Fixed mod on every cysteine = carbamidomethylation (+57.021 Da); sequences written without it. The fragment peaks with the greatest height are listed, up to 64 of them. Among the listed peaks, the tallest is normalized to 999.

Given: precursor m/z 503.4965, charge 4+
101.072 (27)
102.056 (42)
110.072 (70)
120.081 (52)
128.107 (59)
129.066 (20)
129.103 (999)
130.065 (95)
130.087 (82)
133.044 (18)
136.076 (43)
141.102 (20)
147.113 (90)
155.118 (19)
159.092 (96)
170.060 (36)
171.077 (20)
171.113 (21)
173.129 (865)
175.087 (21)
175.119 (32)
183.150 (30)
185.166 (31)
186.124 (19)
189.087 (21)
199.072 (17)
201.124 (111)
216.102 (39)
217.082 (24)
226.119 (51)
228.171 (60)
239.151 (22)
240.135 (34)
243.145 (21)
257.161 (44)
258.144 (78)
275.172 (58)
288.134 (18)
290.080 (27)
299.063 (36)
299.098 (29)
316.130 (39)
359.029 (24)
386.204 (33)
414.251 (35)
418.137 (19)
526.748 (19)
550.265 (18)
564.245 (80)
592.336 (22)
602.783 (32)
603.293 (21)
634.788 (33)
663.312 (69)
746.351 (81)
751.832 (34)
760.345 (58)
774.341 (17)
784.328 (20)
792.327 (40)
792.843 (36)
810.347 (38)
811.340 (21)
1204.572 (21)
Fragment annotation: 147.113: y(1) +K | 275.172: y(2) +Q | 564.245: y(4) +CE | 663.312: y(5) +V | 810.347: y(6) +M(ox) | 526.748: y(8)(2+) +NK | 634.788: y(10)(2+) +SE | 201.124: b(2) +SL | 129.103: y(1)-18 | 130.087: y(1)-17 | 257.161: y(2)-18 | 258.144: y(2)-17 | 386.204: y(3)-18 | 746.351: y(6)-64 | 602.783: y(10)-64(2+) | 173.129: a(2) | 414.251: int. VKW | 418.137: int. CEQ | 101.072: Q immonium | 102.056: E immonium | 133.044: C(cam) immonium | 159.092: W immonium
Best match: SLVKWESENKM(ox)VCEQK
Confidence: 99%
Modifications: oxidation on M11
Intensity explained: 68%
Bonds covered: 8 of 15
Protein: Cellular retinoic acid-binding protein 2 (CRABP2, P29373)
Residues: 84-99
Taxon: Homo sapiens

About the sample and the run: Sample from Homo sapiens. Cells fractionated into secreted, cytoplasmic and nuclear fractions; proteins digested for bottom-up data-dependent LC-MS/MS on a Q Exactive Orbitrap; MaxQuant label-free quantification. The proteins were cleaved with trypsin. Fragmentation mode: HCD.